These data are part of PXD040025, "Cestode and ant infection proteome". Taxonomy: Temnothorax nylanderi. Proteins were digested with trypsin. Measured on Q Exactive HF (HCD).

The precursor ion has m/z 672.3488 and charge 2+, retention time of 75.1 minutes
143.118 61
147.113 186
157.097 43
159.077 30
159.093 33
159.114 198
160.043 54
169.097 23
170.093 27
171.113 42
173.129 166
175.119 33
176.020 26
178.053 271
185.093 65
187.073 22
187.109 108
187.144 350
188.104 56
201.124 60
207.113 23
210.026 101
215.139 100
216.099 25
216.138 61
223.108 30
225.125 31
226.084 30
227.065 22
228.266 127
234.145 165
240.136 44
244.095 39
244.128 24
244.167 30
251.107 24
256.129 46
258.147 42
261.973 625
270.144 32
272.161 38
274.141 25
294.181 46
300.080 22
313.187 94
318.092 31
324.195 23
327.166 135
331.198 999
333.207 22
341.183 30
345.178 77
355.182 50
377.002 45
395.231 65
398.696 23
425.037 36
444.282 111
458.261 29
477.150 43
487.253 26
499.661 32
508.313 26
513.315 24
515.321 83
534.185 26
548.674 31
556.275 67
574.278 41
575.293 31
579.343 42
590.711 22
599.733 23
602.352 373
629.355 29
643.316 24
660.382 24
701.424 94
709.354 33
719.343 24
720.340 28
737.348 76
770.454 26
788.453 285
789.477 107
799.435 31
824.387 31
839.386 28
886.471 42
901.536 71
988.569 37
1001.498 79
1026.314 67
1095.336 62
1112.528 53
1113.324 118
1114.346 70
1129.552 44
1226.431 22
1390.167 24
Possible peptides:
* TLQDSGYALTFK (prob. 90%)
Modifications: none; Molecular formula: C61H94N14O20; Theoretical neutral mass: 1342.6769 Da; Precursor error: +4.6 ppm; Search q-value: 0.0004; Source protein: Dolichyl-diphosphooligosaccharide--protein glycosyltransferase 48 kDa subunit (LOC112460977, A0A6J1QL67); Order not fixed by the main ion series: T1-L2, G6-Y7
Peak labels:
147.11: y1
187.14: a2
215.14: b2
294.18: y2
395.23: y3
508.31: y4
556.28: y10-H2O(2+)
579.34: y5
799.44: y7
886.47: y8
1001.50: y9
1112.53: y10-NH3
1129.55: y10